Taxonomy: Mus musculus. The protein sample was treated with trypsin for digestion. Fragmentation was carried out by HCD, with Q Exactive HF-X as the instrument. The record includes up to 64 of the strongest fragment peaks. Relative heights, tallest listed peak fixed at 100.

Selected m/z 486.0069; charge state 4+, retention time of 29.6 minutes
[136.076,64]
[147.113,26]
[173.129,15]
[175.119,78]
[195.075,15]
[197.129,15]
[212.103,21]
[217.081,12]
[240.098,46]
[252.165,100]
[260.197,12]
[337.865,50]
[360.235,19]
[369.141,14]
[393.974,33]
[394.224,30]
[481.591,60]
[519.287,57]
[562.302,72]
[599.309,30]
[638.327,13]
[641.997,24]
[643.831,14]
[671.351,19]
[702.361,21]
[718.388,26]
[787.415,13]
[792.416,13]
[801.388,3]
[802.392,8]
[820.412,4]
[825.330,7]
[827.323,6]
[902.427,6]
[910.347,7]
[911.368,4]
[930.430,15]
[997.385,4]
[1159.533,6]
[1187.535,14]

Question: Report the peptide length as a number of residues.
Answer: 15 residues.

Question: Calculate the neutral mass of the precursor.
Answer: 1939.998 Da, which is the difference m/z − 1.00728 multiplied by 4.

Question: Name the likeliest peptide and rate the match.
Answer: (pyro)-QQELRYEQERRPAVR
Assignment confidence: near certain

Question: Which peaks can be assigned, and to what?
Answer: 175.12 = y1; 252.17 = y6+++; 337.87 = y8+++; 393.97 = y12++++; 240.10 = b2; 369.14 = b3; 638.33 = b5; 801.39 = b6; 930.43 = b7; 1187.54 = b9; 562.30 = y9-NH3++; 643.83 = y10-NH3++; 212.10 = a2; 1159.53 = a9; 136.08 = imm Y; 394.22 = y12++++ isotope